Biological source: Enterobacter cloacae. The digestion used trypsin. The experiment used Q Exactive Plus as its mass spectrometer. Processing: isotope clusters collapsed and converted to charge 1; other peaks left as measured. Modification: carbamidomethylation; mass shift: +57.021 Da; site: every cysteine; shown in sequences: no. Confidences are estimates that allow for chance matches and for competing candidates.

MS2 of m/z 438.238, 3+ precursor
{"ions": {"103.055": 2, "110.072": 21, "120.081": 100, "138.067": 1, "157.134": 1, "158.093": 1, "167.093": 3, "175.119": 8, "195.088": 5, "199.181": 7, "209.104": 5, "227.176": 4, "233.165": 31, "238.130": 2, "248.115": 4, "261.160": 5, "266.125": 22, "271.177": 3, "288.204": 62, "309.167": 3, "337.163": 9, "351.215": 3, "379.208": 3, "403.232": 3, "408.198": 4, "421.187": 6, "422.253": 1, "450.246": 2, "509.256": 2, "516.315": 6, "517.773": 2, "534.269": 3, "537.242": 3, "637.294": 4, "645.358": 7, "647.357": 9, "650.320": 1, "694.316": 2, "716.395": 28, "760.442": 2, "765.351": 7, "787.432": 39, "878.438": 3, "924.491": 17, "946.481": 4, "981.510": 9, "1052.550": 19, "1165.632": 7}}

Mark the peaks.
imm(F): 120.081
y_2: 288.204
y_7: 787.432
a_2: 233.165
y_6: 716.395
internal AGH: 266.125
imm(H): 110.072
y_10: 1052.550
y_8: 924.491
internal AGHA: 337.163
y_9: 981.510
y_1: 175.119
y_5: 645.358
y_11: 1165.632
y_4: 516.315
internal HA: 209.104
internal GH: 195.088
b_2: 261.160
internal LAGH: 379.208
internal GH-CO: 167.093
y_2-NH3: 271.177
y_3: 403.232
y_10-H2O++: 517.773
y_1-NH3: 158.093

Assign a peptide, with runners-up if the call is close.
FLAGHAAELDLR
Estimated probability: 99%

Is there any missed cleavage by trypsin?
There are none.

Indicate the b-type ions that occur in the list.
b2.